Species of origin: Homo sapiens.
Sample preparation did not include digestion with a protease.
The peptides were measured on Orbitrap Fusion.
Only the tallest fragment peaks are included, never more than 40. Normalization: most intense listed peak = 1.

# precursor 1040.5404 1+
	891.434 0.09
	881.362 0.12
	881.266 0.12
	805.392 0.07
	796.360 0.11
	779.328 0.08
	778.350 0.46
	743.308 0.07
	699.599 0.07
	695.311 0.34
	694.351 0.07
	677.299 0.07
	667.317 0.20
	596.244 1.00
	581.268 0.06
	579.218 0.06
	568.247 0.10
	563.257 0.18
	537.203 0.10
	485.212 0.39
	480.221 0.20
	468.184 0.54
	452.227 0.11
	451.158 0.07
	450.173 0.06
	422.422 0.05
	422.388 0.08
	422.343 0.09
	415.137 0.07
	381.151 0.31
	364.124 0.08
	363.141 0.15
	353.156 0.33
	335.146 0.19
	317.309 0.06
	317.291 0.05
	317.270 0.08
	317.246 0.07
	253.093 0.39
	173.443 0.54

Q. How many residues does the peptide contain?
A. 9 residues.

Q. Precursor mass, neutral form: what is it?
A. Result 1039.533 Da; calc: (m/z − 1.00728) × 1.

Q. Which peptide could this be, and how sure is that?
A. SQHDQVTLL (prob. 0.99)

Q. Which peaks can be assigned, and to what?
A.
253.09,HD internal
353.16,b3
381.15,QHD internal
450.17,b4-H2O
451.16,b4-NH3
468.18,b4
480.22,HDQV internal
568.25,a5
579.22,b5-NH3
596.24,b5
667.32,a6
677.30,b6-H2O
695.31,b6
778.35,b7-H2O
779.33,b7-NH3
796.36,b7
891.43,b8-H2O